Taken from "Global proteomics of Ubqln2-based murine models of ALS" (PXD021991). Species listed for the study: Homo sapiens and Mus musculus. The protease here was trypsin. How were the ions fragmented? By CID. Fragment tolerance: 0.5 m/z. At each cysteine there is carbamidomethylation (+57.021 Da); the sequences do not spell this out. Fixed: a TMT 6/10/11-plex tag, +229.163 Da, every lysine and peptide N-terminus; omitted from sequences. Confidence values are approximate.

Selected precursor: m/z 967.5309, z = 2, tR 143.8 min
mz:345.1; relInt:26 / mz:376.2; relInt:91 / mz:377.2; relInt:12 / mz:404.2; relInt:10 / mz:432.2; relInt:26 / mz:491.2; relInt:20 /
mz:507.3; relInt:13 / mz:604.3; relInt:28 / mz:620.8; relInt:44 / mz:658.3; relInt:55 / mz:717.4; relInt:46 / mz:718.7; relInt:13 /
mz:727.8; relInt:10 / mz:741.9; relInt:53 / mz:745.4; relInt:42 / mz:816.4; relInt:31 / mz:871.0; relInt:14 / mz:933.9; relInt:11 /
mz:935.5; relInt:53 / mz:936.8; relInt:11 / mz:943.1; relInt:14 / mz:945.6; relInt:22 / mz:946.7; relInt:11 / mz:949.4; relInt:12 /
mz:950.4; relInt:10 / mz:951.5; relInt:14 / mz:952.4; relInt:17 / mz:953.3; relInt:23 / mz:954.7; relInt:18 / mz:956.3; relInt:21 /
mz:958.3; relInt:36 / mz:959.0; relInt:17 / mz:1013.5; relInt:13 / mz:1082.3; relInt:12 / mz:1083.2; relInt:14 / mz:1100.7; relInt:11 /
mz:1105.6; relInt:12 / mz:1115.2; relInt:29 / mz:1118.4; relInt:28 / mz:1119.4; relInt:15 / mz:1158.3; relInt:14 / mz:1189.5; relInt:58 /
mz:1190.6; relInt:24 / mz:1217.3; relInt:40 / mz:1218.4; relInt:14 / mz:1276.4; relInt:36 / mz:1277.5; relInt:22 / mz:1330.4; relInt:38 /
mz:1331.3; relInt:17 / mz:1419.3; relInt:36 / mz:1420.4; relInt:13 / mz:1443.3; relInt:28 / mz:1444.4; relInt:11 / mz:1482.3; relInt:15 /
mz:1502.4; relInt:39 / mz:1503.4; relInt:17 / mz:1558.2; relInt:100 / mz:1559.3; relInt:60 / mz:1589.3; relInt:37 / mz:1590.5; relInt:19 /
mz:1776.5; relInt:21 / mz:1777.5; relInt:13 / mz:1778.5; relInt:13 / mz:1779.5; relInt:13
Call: DSPESPFEVIIDK
Confidence: secure
Modifications: only the fixed ones
Monoisotopic mass: 1933.0450 Da
Error: +1.2 ppm
Explained intensity: 49%
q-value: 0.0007
Observed mass: 1933.047 Da
Residues the ladder does not order: P3-E4, P6-F7
Ions assigned:
376.2  y1
1189.5  y8
658.3  b4
717.4  y4
745.4  b5
1217.3  b9
1502.4  y11
1330.4  b10
1276.4  y9
958.3  precursor-H2O^2
816.4  y5
1118.4  b8
604.3  y3
345.1  b1
432.2  b2
1190.6  y8 iso1
1277.5  y9 iso1
945.6  y6
491.2  y2
1503.4  y11 iso1
1331.3  b10 iso1
1119.4  b8 iso1
1218.4  b9 iso1
377.2  y1 iso1
946.7  y6 iso1
404.2  a2